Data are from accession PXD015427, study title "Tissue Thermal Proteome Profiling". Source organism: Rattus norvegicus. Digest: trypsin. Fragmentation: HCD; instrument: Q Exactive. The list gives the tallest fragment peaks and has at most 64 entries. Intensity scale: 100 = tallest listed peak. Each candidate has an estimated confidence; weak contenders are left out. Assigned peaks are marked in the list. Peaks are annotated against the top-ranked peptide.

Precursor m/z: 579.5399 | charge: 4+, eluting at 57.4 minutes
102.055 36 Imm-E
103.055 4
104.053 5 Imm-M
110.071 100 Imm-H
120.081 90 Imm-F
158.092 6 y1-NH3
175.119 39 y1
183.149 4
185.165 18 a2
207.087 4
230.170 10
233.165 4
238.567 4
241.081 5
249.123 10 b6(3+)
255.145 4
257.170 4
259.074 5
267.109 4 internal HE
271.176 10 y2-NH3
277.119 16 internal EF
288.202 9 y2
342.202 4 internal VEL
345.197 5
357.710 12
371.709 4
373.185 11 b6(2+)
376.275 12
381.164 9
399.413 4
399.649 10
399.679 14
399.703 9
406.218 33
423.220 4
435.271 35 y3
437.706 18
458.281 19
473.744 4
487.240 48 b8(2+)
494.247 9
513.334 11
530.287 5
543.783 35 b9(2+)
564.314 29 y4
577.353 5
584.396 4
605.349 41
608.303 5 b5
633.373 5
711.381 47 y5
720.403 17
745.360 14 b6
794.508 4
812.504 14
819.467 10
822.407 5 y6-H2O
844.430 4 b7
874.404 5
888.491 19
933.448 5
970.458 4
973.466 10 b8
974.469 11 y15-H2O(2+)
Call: VLHEEHVELLM[+15.9949]EEFEFLR (confidence 99%)
Modified residues: oxidation on M11
Theoretical neutral mass: 2314.1304 Da
Error: +0.1 ppm
Intensity explained: 62%
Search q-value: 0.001
Protein's organism: Rattus norvegicus
Neutral mass: 2314.130 Da